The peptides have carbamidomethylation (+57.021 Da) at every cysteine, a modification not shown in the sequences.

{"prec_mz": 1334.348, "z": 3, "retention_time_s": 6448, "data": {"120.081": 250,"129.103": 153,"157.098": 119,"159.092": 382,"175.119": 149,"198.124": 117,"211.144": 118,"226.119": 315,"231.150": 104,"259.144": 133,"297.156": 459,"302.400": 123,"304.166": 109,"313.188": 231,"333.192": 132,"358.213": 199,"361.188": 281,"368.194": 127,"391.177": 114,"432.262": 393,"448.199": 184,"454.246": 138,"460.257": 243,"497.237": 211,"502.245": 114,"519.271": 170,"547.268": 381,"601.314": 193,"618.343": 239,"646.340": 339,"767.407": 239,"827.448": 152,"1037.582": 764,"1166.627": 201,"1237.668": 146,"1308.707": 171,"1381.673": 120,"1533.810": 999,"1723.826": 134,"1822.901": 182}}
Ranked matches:
#1 GVVGFWPAQSIQDDIHLYAEAAVPQAAEPIATFYGLR	good, 90%
PTMs: none; Intensity explained: 73%; Bonds covered: 11 of 36; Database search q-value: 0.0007; Protein: Methionine synthase (MTR, Q99707); Protein positions: 1030-1066; Order not shown by the fragments: G1-V2, V3-G4, P7-V23, P24-Q25, P29-I30, A31-L36
Annotation: 1533.810 (y14+), 1037.582 (y9+), 297.156 (int PAQ), 432.262 (a5+), 159.092 (immonium W), 646.340 (b6+), 226.119 (int PQ), 120.081 (immonium F), 460.257 (b5+), 767.407 (y14++), 618.343 (a6+), 313.188 (b4+), 497.237 (int PQAAE), 1166.627 (y10+), 1308.707 (y12+), 129.103 (a2+), 827.448 (y7+), 175.119 (y1+), 1237.668 (y11+), 368.194 (int PQAA), 157.098 (b2+), 211.144 (int PI), 198.124 (int PQ-CO), 502.245 (int FWPA), 391.177 (int GFW), 304.166 (int VGF)

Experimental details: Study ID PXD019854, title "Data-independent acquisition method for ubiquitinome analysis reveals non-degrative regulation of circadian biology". Organism of origin: Homo sapiens. Experimental condition: strain: U2OS; material: cells; treatment: MG132 (proteasome inhibitor); dose: 10 µM; time: 4 h; medium: DMEM with 10% fetal bovine serum; extract: diGly (K-ε-GG) antibody enrichment; fraction: pool P2. Proteins were subjected to digestion with trypsin. These are HCD spectra acquired on Q Exactive.